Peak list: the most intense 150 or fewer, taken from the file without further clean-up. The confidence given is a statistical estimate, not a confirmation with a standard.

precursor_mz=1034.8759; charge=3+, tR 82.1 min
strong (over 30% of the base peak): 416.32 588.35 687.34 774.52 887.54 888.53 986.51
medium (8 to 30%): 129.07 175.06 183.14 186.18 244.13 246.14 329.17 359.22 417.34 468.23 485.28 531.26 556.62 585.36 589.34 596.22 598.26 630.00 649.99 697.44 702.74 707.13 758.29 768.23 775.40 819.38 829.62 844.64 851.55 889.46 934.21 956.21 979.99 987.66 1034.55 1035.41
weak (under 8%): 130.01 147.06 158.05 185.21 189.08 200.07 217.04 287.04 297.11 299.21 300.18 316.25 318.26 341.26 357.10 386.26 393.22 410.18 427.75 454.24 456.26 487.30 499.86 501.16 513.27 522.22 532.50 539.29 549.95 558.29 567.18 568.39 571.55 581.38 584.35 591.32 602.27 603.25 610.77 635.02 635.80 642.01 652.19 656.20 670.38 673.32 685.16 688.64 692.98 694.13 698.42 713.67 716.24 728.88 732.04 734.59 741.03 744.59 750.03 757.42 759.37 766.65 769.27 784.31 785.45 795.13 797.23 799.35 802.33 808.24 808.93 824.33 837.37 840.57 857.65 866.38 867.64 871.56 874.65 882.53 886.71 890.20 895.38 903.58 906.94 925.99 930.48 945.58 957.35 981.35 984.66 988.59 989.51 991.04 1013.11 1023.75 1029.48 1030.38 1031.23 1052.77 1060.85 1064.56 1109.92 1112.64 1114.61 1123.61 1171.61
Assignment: VIKDQIANFGTEAQVSETGQVLSVGDGIAR
How sure: 99%
Also possible: n/a
Calculated monoisotopic mass: 3101.5993 Da | Error: +2.1 ppm | Measured neutral mass: 3101.606 Da | Residues whose order the peaks leave open: V1-D4, A7-N8, F9-Q14, V15-S16, E17-T18
Fragment annotation: 175.06 -> y_1, 246.14 -> y_2, 359.22 -> y_3, 416.32 -> y_4, 531.26 -> y_5, 588.35 -> y_6, 687.34 -> y_7, 774.52 -> y_8, 887.54 -> y_9, 986.51 -> y_10, 1114.61 -> y_11, 1171.61 -> y_12, 456.26 -> b_4, 584.35 -> b_5, 697.44 -> b_6, 882.53 -> b_8, 758.29 -> b_14++, 851.55 -> b_16++, 513.27 -> y_5-H2O, 417.34 -> y_4 isotope, 589.34 -> y_6 isotope, 698.42 -> b_6 isotope, 775.40 -> y_8 isotope, 888.53 -> y_9 isotope, 987.66 -> y_10 isotope

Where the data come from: The study covers Rhizobium sp. Leaf68 and Sphingomonas sp. Leaf257. Digest: trypsin. Data were collected with HCD fragmentation on Orbitrap Fusion. Low-resolution MS/MS; allow 0.5 m/z on fragment masses.